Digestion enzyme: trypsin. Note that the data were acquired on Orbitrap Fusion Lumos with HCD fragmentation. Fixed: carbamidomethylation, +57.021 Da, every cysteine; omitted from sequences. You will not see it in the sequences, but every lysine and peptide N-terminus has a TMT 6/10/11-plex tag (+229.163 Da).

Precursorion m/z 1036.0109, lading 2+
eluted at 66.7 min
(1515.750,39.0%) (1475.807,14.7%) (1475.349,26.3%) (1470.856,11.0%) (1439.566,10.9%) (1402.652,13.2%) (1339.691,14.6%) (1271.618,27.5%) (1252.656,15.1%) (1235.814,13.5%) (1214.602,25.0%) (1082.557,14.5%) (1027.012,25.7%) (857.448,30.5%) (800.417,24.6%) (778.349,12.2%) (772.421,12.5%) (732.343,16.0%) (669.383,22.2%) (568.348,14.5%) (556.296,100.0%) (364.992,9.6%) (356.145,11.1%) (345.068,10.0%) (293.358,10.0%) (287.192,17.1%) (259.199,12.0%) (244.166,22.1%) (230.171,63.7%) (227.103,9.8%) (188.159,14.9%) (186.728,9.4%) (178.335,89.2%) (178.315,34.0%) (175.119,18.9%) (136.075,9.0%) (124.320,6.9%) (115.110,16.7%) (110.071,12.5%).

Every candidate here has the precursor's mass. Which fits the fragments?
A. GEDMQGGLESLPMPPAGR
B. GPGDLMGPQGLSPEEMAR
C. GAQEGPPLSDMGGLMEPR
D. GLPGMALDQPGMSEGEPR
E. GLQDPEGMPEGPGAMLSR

Selected: B, GPGDLMGPQGLSPEEMAR. Ion types: b and y; matched: 2 for A, 14 for B, 2 for C, 2 for D and 2 for E.

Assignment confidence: near certain, 99%
Assignments: 175.119: y1, 227.103: internal-PE, 230.171: cleaved tag, 259.199: a1, 287.192: b1, 356.145: internal-PEE, 556.296: b4, 669.383: b5, 732.343: y6, 800.417: b6, 857.448: b7, 1027.012: precursor-H2O²⁺, 1082.557: b9, 1214.602: y11, 1252.656: b11, 1271.618: y12, 1339.691: b12, 1402.652: y13, 1515.750: y14